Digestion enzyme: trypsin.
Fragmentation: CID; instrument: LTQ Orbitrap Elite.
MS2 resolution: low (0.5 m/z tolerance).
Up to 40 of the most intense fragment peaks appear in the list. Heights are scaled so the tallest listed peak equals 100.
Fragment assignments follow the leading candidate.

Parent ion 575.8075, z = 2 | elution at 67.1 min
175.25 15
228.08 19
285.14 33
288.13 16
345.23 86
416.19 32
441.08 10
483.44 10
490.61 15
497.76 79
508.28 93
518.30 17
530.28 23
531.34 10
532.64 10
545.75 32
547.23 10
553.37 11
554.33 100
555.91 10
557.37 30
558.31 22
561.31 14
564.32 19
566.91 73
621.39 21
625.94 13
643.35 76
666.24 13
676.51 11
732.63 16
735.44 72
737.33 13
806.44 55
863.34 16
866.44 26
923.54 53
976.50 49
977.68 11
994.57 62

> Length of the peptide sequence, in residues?
10 residues.

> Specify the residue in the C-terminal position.
R = arginine.

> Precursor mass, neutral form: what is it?
Subtract 1.00728 from the m/z and multiply the result by 2: 1149.600 Da.

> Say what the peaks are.
175.25: y1, 288.13: y2, 345.23: y3, 508.28: y4, 621.39: y5, 735.44: y6, 866.44: y7, 923.54: y8, 994.57: y9, 497.76: y9^2+, 228.08: b2, 285.14: b3, 416.19: b4, 530.28: b5, 643.35: b6, 806.44: b7, 863.34: b8, 976.50: b9, 566.91: precursor-18^2+, 531.34: b5 iso1, 977.68: b9 iso1

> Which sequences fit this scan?
(carb)-IAGMNLYGLR (0.90)